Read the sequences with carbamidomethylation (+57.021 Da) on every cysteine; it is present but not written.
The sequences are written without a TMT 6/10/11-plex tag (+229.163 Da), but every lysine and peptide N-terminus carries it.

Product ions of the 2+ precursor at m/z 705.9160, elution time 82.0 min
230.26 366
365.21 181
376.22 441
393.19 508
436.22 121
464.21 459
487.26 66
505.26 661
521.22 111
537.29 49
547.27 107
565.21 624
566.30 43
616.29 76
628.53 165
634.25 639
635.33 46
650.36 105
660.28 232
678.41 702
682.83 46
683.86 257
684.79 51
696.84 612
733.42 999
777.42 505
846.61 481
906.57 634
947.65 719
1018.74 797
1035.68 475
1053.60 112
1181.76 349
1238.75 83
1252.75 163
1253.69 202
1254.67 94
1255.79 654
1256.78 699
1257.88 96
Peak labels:
ion	m/z
y_1 +K	376.22
y_2 +E	505.26
y_3 +E	634.25
y_4 +V	733.42
y_5 +I	846.61
y_6 +T	947.65
y_7 +A	1018.74
b_1 +Y	393.19
b_2 +A	464.21
b_3 +T	565.21
b_4 +I	678.41
b_5 +V	777.42
b_6 +E	906.57
b_7 +E	1035.68
y_2-18	487.26
y_3-18	616.29
b_3-18	547.27
b_4-18	660.28
a_1	365.21
a_2	436.22
a_3	537.29
a_4	650.36
precursor-18(2+)	696.84
b_3+i	566.30
y_3+i	635.33
Possible identities:
1. YATIVEEK - very high, 99%
Explained intensity: 75% | Cleavages seen: 7 of 7 | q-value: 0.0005 | Source protein: Protein MAK16 homolog (PAPYR_2647, A0ABQ8URN0) | Residues: 50-57 | Order not shown by the fragments: none

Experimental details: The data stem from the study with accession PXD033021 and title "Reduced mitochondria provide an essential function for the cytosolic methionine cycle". The sample comes from Paratrimastix pyriformis. Sample details: material: cells; tmt channels: differential centrifugation subcellular fractions (LOPIT). Protein digestion was performed with trypsin. Acquired on Orbitrap Fusion with CID. Fragments were measured at unit resolution, so match them within 0.5 m/z.